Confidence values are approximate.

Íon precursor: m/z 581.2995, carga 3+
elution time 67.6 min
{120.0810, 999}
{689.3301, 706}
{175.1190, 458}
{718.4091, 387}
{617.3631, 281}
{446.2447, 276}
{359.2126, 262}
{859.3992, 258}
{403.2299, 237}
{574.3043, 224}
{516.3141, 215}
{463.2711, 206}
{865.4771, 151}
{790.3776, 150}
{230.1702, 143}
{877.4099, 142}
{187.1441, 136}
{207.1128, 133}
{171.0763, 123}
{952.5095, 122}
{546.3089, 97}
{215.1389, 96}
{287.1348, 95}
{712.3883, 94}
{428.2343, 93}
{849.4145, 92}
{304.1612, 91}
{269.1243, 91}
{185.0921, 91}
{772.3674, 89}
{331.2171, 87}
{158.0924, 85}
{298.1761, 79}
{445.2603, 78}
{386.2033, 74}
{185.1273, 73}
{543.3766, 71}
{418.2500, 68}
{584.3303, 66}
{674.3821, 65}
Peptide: (tmt)-ESQDTSFTTLVER
Posterior probability: 0.99
Alternative assignments: none found
Mass error: +1.9 ppm; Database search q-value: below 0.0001; Protein match: Glutamine--fructose-6-phosphate aminotransferase [isomerizing] 1 (GFPT1, Q06210); Taxon: Homo sapiens; Precursor neutral mass: 1740.877 Da; Order taken from the database: none
Peak identities:
- imm. F, 120.08
- b4, 689.33
- y1, 175.12
- y6, 718.41
- y5, 617.36
- b2, 446.24
- b1, 359.21
- b6-H2O, 859.40
- y3, 403.23
- b3, 574.30
- y4, 516.31
- y7, 865.48
- b5, 790.38
- whole tag, 230.17
- b6, 877.41
- int TL-CO, 187.14
- y8, 952.51
- a3, 546.31
- int TL, 215.14
- y2-NH3, 287.13
- b2-H2O, 428.23
- a6, 849.41
- y2, 304.16
- b5-H2O, 772.37
- a1, 331.22
- y1-NH3, 158.09
- y3-NH3, 386.20
- a2, 418.25

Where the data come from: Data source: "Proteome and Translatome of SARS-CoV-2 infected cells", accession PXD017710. The sample is from Homo sapiens. The protease here was trypsin. Fragmentation: HCD; instrument: Q Exactive HF.